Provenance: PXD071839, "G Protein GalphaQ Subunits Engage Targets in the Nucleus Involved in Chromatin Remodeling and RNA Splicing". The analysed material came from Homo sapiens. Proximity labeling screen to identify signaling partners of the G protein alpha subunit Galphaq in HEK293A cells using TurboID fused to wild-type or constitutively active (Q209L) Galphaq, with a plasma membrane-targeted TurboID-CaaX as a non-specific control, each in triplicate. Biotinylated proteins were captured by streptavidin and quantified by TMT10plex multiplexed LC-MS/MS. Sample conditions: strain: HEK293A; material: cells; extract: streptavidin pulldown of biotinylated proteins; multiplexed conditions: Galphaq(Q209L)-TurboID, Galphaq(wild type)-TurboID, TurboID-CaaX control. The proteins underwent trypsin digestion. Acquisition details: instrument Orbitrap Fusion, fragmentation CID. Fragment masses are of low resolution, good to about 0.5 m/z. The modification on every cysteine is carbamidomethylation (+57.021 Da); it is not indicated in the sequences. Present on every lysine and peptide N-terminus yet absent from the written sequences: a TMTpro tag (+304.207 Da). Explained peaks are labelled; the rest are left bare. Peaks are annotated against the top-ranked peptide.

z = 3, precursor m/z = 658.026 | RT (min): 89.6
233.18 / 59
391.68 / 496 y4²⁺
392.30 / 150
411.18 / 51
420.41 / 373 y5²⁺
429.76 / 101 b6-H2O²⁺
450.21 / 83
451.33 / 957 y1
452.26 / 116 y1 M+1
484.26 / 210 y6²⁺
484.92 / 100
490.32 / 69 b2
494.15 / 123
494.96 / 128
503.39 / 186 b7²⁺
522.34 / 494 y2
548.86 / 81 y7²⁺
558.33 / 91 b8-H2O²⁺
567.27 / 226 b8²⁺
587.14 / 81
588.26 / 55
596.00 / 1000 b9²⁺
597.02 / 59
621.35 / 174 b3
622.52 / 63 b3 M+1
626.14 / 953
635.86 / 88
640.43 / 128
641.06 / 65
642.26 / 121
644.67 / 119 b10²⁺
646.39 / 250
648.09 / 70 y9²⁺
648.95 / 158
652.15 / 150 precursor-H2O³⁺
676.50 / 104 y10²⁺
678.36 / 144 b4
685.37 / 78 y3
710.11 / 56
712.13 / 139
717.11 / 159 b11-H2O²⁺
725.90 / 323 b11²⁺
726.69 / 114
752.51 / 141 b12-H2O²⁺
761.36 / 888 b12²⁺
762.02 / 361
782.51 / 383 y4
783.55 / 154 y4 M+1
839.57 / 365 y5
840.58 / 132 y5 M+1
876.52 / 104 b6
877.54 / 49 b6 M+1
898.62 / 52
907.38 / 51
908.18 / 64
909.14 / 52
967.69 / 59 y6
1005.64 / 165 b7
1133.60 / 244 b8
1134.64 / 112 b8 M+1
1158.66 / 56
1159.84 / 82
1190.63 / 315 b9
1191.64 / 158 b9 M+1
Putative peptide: GQMGPTEQGPYAK
Confidence: secure, 99%
Other candidates: none found
PTMs: only the fixed ones; Molecular formula: C74[13C]14H140N18[15N]4O26S; Calculated mass: 1971.0381 Da; Bonds covered: 10 of 12; Protein match: Chloride channel CLIC-like protein 1 (CLCC1, Q96S66); Position in protein: 402-414; Species: Homo sapiens; Stretches of unproven order: G1-Q2, P5-T6